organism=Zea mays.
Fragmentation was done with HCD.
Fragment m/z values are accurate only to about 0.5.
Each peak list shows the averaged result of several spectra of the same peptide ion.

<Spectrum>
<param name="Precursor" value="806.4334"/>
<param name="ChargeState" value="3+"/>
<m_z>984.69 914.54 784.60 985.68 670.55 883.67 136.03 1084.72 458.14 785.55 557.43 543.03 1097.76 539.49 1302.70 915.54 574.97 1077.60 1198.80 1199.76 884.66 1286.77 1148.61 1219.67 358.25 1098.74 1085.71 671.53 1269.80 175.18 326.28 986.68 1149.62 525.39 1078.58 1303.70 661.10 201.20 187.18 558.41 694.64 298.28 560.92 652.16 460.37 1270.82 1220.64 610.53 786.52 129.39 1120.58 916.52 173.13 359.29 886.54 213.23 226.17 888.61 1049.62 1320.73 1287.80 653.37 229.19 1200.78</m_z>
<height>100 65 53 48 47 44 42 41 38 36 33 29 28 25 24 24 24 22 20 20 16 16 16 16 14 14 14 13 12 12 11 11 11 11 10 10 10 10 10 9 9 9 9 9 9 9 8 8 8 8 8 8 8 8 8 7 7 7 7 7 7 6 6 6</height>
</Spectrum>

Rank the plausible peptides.
VRSDVPMEYAATITVNPLTALR
Confidence: 99%

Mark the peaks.
136.03 -> imm Y, 175.18 -> y1, 326.28 -> b3-NH3, 458.14 -> b8(2+) or b4, 460.37 -> y4, 539.49 -> b9(2+), 557.43 -> b5, 558.41 -> b5 isotope, 574.97 -> b10(2+), 610.53 -> b11(2+), 661.10 -> b12(2+), 670.55 -> y6, 671.53 -> y6 isotope, 784.60 -> y7, 883.67 -> y8, 884.66 -> y8 isotope, 886.54 -> a8, 914.54 -> b8, 915.54 -> b8 isotope, 984.69 -> y9, 985.68 -> y9 isotope, 1049.62 -> a9, 1077.60 -> b9, 1078.58 -> b9 isotope, 1097.76 -> y10, 1098.74 -> y10 isotope, 1148.61 -> b10, 1149.62 -> b10 isotope, 1198.80 -> y11, 1219.67 -> b11, 1220.64 -> b11 isotope, 1269.80 -> y12, 1270.82 -> y12 isotope, 1302.70 -> b12-H2O, 1303.70 -> b12-H2O isotope, 1320.73 -> b12

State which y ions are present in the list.
y1, y4, y6, y7, y8, y9, y10, y11 and y12.